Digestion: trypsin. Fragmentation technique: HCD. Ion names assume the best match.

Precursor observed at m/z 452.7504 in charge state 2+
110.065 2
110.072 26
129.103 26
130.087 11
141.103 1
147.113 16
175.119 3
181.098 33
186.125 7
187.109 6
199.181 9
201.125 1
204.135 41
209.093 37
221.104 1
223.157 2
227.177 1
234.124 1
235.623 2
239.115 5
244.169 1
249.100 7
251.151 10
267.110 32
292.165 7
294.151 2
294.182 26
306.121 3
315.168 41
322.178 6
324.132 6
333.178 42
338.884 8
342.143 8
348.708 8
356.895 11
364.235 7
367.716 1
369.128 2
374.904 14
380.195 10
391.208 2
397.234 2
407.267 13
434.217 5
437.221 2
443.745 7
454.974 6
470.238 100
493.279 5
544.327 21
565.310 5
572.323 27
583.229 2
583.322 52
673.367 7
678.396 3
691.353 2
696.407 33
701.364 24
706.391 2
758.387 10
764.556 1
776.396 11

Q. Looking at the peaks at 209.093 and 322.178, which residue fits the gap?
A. The peaks are 113.085 apart, matching leucine or isoleucine (L/I) with residue mass 113.084.

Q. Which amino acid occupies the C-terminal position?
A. K = lysine.

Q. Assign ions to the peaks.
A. immonium H at 110.072, y1-H2O at 129.103, y1-NH3 at 130.087, y1 at 147.113, a2 at 181.098, y2-H2O at 186.125, y2-NH3 at 187.109, int(LL-CO) at 199.181, y2 at 204.135, b2 at 209.093, int(LH-CO) at 223.157, int(LL) at 227.177, y4++ at 235.623, int(HE-CO) at 239.115, int(HE-H2O) at 249.100, int(LH) at 251.151, int(HE) at 267.110, y5++ at 292.165, a3 at 294.182, int(HEG-H2O) at 306.121, y3-H2O at 315.168, b3 at 322.178, int(HEG) at 324.132, y3 at 333.178, y6++ at 348.708, int(LLH) at 364.235, int(LHE) at 380.195, y7++ at 397.234, precursor-H2O++ at 443.745, y4 at 470.238, int(LLHE) at 493.279, a5 at 544.327, y5-H2O at 565.310, b5 at 572.323, y5 at 583.322, a6 at 673.367, y6-H2O at 678.396, y6 at 696.407, b6 at 701.364, b7 at 758.387

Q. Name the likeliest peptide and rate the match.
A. (pyro)-QPLLHEGK
P(correct): 0.99

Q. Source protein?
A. Cingulin-like protein 1 (CGNL1, Q0VF96), residues 119 to 126.